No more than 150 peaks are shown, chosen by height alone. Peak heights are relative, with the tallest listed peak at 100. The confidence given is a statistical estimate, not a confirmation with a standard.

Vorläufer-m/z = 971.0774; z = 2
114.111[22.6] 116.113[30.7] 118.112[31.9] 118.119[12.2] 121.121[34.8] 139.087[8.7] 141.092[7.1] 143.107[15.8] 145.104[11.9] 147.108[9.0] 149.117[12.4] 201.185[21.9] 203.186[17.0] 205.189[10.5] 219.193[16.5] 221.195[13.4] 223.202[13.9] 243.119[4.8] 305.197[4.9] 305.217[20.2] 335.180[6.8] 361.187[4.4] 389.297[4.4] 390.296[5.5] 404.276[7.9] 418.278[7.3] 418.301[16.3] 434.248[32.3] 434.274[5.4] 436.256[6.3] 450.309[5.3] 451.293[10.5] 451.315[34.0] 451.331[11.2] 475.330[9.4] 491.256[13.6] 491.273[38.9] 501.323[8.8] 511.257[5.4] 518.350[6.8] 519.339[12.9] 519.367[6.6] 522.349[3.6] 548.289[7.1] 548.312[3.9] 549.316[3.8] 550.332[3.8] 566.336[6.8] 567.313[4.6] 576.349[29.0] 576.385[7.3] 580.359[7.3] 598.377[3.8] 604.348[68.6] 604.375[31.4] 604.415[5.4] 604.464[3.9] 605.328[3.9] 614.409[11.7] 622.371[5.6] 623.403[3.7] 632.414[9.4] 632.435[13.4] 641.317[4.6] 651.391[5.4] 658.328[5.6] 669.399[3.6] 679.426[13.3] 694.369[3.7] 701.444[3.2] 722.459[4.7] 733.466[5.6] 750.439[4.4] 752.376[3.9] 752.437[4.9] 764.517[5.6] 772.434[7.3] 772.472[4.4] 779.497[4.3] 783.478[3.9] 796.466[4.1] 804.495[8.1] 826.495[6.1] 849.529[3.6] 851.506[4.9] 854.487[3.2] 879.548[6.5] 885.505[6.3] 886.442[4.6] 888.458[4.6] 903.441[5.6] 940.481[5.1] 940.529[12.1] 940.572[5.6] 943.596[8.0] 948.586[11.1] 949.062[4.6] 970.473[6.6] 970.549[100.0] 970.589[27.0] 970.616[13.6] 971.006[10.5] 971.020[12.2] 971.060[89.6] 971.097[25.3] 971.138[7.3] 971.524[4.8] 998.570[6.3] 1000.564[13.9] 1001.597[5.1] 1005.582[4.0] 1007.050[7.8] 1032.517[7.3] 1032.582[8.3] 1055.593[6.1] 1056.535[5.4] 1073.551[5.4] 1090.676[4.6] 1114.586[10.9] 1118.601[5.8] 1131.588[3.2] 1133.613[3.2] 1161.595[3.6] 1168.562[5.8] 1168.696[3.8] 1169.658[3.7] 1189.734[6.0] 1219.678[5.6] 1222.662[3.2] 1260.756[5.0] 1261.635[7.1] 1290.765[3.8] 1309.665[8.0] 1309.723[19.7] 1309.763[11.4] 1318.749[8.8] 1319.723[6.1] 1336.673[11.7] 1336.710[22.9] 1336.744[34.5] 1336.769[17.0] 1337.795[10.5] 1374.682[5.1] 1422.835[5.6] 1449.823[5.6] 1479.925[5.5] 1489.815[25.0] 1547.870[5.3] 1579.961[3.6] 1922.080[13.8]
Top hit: [iTRAQ8plex]-ITLPVDFVTAEK[iTRAQ8plex]
Probability: 99%
Theoretical neutral mass: 1940.1444 Da; Error: -2.1 ppm; Cleavages seen: 9 of 11; Protein match: Phosphoglycerate kinase (PGK1, A0ABI7VS88); Protein's organism: Felis catus; Neutral mass: 1940.140 Da; Order not shown by the fragments: P4-D6
Matched peaks:
451.315  y1+
580.359  y2+
651.391  y3+
752.437  y4+
851.506  y5+
998.570  y6+
1309.723  y9+
1422.835  y10+
418.301  b1+
519.339  b2+
632.435  b3+
1189.734  b8+
1290.765  b9+
491.273  y6-NH3++
548.289  y7-H2O++
501.323  b2-H2O+
614.409  b3-H2O+
390.296  a1+
114.111  reporter ion
116.113  reporter ion
118.112  reporter ion
118.119  reporter ion
121.121  reporter ion

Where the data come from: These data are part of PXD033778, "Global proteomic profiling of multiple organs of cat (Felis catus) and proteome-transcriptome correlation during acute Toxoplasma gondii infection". Origin (species): Felis catus. Sample conditions: time: 7 days post-infection. Cleaved with trypsin. Mass spectrometer: TripleTOF 5600.